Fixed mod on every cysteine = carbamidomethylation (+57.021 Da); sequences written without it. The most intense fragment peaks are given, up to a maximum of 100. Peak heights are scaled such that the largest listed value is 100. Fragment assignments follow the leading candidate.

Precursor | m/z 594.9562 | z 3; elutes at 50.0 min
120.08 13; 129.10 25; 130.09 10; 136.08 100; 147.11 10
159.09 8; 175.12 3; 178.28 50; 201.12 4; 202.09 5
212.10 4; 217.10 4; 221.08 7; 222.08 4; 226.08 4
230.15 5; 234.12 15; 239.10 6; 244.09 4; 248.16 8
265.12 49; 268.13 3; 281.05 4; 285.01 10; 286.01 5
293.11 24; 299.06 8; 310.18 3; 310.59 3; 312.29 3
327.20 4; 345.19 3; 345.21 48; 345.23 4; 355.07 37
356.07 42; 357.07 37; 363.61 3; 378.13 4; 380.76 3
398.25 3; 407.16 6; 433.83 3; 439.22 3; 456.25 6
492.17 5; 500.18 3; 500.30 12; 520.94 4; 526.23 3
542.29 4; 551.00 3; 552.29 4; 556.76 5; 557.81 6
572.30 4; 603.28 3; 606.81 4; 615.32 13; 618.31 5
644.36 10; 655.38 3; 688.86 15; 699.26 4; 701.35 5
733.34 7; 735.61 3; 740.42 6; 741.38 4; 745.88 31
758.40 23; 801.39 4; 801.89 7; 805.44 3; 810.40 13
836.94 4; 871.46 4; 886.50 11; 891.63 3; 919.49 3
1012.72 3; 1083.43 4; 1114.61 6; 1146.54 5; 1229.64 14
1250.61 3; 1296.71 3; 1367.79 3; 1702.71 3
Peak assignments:
| m/z | ion |
|---|---|
| 147.11 | y1 +K |
| 248.16 | y2 +T |
| 345.21 | y3 +P |
| 644.36 | y6 +GLE |
| 758.40 | y7 +N |
| 886.50 | y8 +K |
| 500.30 | y9++ +I |
| 1114.61 | y10 +D |
| 557.81 | y10++ |
| 1229.64 | y11 +D |
| 615.32 | y11++ |
| 688.86 | y12++ +F |
| 745.88 | y13++ +N |
| 810.40 | y14++ +E |
| 293.11 | b2 +YE |
| 407.16 | b3 +N |
| 129.10 | y1-H2O |
| 130.09 | y1-NH3 |
| 230.15 | y2-H2O |
| 327.20 | y3-H2O |
| 456.25 | y4-H2O |
| 741.38 | y7-NH3 |
| 606.81 | y11-NH3++ |
| 801.39 | y14-H2O++ |
| 801.89 | y14-NH3++ |
| 265.12 | a2 |
| 226.08 | EN-H2O internal |
| 244.09 | EN internal |
| 378.13 | FDD internal |
| 492.17 | NFDD internal |
| 120.08 | immonium F |
| 136.08 | immonium Y |
What it could be:
1) YENFDDIKNGLEPTK, very high
Modifications: none
Molecular formula: C79H119N19O28
Bonds covered: 12 of 14
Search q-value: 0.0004
Measured neutral mass: 1781.847 Da

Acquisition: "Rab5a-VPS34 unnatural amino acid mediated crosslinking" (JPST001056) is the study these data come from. The sample analysed here came from Homo sapiens. Sample details: material: SDS-PAGE gel band of crosslinked product (~126 kDa); treatment: crosslinking with Rab5a(Q79L)-GTP carrying BrCO6K at position 84; crosslinking partner: VPS34 complex II. The proteins were cleaved with trypsin. Analysis was carried out on Orbitrap Fusion Lumos.